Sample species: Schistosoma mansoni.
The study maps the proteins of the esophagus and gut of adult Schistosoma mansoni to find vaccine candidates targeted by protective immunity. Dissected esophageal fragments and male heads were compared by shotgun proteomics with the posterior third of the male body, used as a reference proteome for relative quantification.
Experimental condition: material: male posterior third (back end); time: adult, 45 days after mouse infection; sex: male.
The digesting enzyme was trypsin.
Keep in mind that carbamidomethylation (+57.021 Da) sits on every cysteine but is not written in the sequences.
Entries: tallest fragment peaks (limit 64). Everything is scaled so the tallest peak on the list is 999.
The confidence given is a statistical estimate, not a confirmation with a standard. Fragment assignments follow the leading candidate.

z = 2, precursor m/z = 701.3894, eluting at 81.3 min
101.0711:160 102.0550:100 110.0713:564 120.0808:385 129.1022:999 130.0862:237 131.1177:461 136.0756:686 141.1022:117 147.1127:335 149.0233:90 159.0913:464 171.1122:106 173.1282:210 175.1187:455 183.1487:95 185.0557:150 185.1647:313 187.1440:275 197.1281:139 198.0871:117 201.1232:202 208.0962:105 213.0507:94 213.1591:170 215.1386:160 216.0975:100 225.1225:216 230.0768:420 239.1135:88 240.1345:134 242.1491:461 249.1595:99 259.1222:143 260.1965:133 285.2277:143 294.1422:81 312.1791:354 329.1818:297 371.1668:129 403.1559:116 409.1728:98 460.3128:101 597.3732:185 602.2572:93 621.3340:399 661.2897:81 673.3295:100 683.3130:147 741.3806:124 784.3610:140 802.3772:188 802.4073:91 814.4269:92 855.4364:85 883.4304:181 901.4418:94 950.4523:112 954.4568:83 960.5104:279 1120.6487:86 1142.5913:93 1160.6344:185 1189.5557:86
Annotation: 147.11 [y1]; 260.20 [y2]; 460.31 [y4]; 597.37 [y5]; 960.51 [y8]; 1160.63 [y10]; 242.15 [b2]; 329.18 [b3]; 1142.59 [b10]; 129.10 [y1-H2O]; 130.09 [y1-NH3]; 225.12 [b2-NH3]; 101.07 [immonium Q]; 110.07 [immonium H]; 120.08 [immonium F]
Hits:
- IQSIFTDHTVIK (prob. 0.99)
Modifications: none
Molecular formula: C64H104N16O19
Calculated mass: 1400.7664 Da
Matched intensity: 35%
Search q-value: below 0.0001
Species: Schistosoma mansoni
Precursor neutral mass: 1400.764 Da
Residues whose order the peaks leave open: I1-Q2, F5-D7, T9-V10